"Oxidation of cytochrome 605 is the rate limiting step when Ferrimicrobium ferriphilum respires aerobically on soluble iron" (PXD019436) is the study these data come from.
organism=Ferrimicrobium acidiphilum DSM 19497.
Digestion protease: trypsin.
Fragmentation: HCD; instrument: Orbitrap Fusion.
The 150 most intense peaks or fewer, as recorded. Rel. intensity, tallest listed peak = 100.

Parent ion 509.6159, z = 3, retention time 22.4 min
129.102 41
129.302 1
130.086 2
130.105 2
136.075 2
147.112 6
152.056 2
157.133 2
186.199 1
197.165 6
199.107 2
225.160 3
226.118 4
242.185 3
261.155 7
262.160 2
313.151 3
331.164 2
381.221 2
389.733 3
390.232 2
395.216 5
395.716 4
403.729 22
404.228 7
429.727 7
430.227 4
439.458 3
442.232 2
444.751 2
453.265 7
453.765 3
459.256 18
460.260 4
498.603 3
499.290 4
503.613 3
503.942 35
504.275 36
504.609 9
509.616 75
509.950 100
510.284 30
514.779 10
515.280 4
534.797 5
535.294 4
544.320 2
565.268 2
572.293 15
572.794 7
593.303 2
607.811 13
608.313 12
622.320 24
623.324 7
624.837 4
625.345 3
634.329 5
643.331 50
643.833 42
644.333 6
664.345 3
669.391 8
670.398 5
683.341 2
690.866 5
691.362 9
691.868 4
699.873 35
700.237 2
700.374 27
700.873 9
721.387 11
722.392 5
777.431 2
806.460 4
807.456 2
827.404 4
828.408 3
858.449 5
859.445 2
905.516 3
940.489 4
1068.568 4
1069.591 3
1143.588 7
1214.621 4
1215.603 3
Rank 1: KLAAN(deam)GLHVYPTNK
Confidence in the match: secure
Calculated monoisotopic mass: 1525.8253 Da | Error: +0.4 ppm | Matched intensity: 92% | Bond coverage: 11 of 13 | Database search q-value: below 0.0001 | Source protein: Putative 2-aminoethylphosphonate-binding periplasmic protein (phnS, A0A0D8FUI5) | Species: Ferrimicrobium acidiphilum
Ion assignments: 129.10 [y1-H2O], 130.09 [y1-NH3], 130.11 [y1-H2O isotope], 136.08 [Imm-Y], 147.11 [y1], 199.11 [int PT], 225.16 [b2-NH3], 242.19 [b2], 261.16 [y2], 262.16 [y2 isotope], 313.15 [int PTN], 395.22 [b8-NH3++], 395.72 [b8-NH3++ isotope], 403.73 [b8++], 404.23 [b8++ isotope], 429.73 [y7++], 430.23 [y7++ isotope], 442.23 [y4-NH3], 444.75 [b9-NH3++], 453.27 [b9++], 453.77 [b9++ isotope], 459.26 [y4], 460.26 [y4 isotope], 499.29 [b5], 503.61 [p-H2O+++], 503.94 [p-NH3+++], 504.28 [p-NH3+++ isotope], 504.61 [p-NH3+++ 2nd isotope], 509.62 [p+++], 509.95 [p+++ isotope], 510.28 [p+++ 2nd isotope], 514.78 [y9++], 515.28 [y9++ isotope], 534.80 [b10++], 535.29 [b10++ isotope], 572.29 [y10++], 572.79 [y10++ isotope], 607.81 [y11++], 608.31 [y11++ isotope], 622.32 [y5], 623.32 [y5 isotope], 624.84 [b12-H2O++], 634.33 [y12-H2O++], 643.33 [y12++], 643.83 [y12++ isotope], 644.33 [y12++ 2nd isotope], 669.39 [b7], 670.40 [b7 isotope], 690.87 [b13++], 691.36 [y13-NH3++], 691.87 [y13-NH3++ isotope], 699.87 [y13++], 700.37 [y13++ isotope], 700.87 [y13++ 2nd isotope], 721.39 [y6], 722.39 [y6 isotope], 806.46 [b8], 807.46 [b8 isotope], 858.45 [y7], 859.45 [y7 isotope], 905.52 [b9], 1143.59 [y10], 1214.62 [y11]